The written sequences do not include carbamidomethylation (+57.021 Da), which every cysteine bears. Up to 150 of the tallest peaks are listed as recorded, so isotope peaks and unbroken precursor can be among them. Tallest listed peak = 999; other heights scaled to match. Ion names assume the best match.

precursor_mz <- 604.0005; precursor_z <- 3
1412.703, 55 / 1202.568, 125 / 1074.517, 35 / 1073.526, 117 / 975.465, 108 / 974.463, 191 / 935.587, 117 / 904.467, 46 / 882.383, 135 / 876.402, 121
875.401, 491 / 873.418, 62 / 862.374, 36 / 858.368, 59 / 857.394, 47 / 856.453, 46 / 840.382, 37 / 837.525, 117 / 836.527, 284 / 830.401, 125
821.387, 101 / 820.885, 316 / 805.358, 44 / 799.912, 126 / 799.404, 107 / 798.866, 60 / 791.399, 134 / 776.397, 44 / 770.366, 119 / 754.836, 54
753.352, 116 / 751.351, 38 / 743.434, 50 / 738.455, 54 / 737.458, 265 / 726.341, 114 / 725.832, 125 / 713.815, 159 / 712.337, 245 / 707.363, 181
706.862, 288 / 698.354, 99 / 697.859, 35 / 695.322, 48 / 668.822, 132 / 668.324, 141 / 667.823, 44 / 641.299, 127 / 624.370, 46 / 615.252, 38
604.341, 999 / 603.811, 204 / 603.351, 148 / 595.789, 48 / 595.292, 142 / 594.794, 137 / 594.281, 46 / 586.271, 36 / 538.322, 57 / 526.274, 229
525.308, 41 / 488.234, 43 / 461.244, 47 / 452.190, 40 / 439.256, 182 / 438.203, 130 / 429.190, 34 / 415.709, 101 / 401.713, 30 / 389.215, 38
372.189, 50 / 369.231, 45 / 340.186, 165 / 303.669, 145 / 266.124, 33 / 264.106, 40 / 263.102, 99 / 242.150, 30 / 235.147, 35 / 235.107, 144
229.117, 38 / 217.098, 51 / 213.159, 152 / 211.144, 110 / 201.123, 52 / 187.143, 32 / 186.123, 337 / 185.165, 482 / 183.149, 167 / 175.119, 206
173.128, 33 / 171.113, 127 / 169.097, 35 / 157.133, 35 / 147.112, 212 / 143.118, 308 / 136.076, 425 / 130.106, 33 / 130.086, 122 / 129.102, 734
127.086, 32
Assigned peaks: y(1) +K (147.11) | y(3) +QN (389.22) | y(4) +H (526.27) | y(5) +D (641.30) | y(6) +A (712.34) | y(7) +Y (875.40) | y(7)²⁺ (438.20) | y(8) +V (974.46) | y(9) +V (1073.53) | y(10) +E (1202.57) | y(12) +PI (1412.70) | y(12)²⁺ (706.86) | b(2) +VL (213.16) | b(7) (737.46) | b(7)²⁺ (369.23) | b(8) +V (836.53) | b(9) +V (935.59) | y(1)-H2O (129.10) | y(1)-NH3 (130.09) | y(3)-NH3 (372.19) | y(7)-H2O (857.39) | y(7)-NH3 (858.37) | y(12)-H2O²⁺ (697.86) | y(12)-NH3²⁺ (698.35) | a(2) (185.17) | int LG-CO (143.12) | int LG (171.11) | int PI-CO (183.15) | int GK (186.12) | int EV-CO (201.12) | int PI (211.14) | int EV (229.12) | int YA (235.11) | int HQ (266.12) | int PIE (340.19) | int PIEV (439.26) | int ADHQ (452.19) | int PIEVV (538.32) | imm(Y) (136.08) | y(1)-H2O+i (130.11) | y(12)²⁺+i (707.36) | b(7)+i (738.46) | b(8)+i (837.53) | y(7)+i (876.40) | y(8)+i (975.47)
First choice: VLGKPIEVVYADHQNK (99%)
PTMs: none; Formula: C82H132N22O24; Monoisotopic mass: 1808.9785 Da; Bond coverage: 11 of 15; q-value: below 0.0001; Neutral mass: 1808.980 Da; Order not fixed by the main ion series: V1-L2, G3-K4, P5-I6, Q14-N15

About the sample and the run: The material is from Burkholderia sp. H5.7(2011). Sample details: strain: SRS-46; genome: SAMN08567954; material: cells; treatment: uranyl nitrate; dose: 1000 µM uranium; time: 1 day; medium: 4 M medium with 0.04% yeast extract. Proteins were digested with trypsin. MS instrument: Q Exactive.